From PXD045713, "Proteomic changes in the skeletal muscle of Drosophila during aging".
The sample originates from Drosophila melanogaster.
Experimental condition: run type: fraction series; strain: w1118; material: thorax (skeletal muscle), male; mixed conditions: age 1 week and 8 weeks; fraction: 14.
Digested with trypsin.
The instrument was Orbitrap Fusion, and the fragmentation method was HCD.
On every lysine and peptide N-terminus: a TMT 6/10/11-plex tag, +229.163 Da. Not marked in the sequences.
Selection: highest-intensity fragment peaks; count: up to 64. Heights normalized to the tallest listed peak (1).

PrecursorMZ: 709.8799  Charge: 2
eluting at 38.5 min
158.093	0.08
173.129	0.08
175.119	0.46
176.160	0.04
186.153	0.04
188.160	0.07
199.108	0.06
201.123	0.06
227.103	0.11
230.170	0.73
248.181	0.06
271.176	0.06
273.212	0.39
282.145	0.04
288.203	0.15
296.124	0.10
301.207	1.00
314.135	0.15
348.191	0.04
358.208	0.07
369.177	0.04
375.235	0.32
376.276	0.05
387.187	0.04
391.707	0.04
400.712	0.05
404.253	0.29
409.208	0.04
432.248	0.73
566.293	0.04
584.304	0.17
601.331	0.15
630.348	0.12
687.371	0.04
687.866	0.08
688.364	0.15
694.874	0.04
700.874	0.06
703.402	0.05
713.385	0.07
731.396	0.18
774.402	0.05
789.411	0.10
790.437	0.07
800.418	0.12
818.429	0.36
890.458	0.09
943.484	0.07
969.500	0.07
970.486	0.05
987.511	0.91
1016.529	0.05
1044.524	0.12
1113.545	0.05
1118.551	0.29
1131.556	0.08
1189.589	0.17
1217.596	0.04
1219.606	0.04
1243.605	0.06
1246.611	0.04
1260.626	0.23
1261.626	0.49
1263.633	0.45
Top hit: AMPTTSPESIR (99%)
Chemical formula: C57[13C]4H104N15[15N]O20S; Calculated monoisotopic mass: 1417.7438 Da; Error: +1.0 ppm; Share of listed intensity explained: 78%; Backbone bonds with an ion: 9 of 10; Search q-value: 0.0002
Fragment annotation: 175.12 = y1; 288.20 = y2; 375.24 = y3; 601.33 = y5; 688.36 = y6; 789.41 = y7; 890.46 = y8; 987.51 = y9; 1118.55 = y10; 301.21 = b1; 432.25 = b2; 630.35 = b4; 731.40 = b5; 818.43 = b6; 1044.52 = b8; 1131.56 = b9; 158.09 = y1-NH3; 271.18 = y2-NH3; 358.21 = y3-NH3; 584.30 = y5-NH3; 969.50 = y9-H2O; 970.49 = y9-NH3; 713.39 = b5-H2O; 800.42 = b6-H2O; 1113.55 = b9-H2O; 273.21 = a1; 404.25 = a2; 703.40 = a5; 790.44 = a6; 1016.53 = a8; 700.87 = precursor-H2O^2; 173.13 = int. SI-CO; 199.11 = int. PT; 201.12 = int. SI; 227.10 = int. PE; 296.12 = int. SPE-H2O; 314.14 = int. SPE; 387.19 = int. PTTS; 230.17 = whole tag